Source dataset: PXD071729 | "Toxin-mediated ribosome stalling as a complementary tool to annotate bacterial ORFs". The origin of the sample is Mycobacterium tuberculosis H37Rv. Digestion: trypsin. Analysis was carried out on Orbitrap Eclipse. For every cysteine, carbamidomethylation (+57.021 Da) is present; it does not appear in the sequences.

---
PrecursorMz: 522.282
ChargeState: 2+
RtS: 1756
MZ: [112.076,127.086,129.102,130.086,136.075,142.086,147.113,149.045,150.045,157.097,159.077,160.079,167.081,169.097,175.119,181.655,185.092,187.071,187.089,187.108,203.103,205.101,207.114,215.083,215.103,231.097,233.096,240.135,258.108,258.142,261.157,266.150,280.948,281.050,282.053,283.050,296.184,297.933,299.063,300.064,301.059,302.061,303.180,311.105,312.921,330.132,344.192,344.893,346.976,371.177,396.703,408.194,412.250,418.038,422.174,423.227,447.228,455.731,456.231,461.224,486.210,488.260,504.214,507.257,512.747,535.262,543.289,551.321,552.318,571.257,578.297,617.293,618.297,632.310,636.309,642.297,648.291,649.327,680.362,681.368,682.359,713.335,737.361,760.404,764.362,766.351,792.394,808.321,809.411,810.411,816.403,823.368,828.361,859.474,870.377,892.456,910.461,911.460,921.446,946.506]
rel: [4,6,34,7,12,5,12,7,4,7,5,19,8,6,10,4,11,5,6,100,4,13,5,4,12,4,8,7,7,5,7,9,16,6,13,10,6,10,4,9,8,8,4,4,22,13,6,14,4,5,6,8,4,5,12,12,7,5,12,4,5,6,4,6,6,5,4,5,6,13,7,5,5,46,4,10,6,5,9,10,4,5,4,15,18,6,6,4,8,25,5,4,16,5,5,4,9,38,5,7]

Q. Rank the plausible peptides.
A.
- PSVKPICDK (prob. 0.99)

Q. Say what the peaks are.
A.
ion	m/z
y(1)-H2O	129.10
y(1)-NH3	130.09
y(1)	147.11
a(2)	157.10
b(2)-H2O	167.08
b(2)	185.09
b(3)-H2O	266.15
y(3)	422.17
y(4)	535.26
y(5)	632.31
y(6)	760.40
y(7)	859.47
y(8)	946.51

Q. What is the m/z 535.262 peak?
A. The peak at m/z 535.262 belongs to y(4), i.e. the last 4 residues (ICDK), charge 1+.

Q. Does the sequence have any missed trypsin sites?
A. No missed cleavages.

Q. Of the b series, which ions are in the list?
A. b2.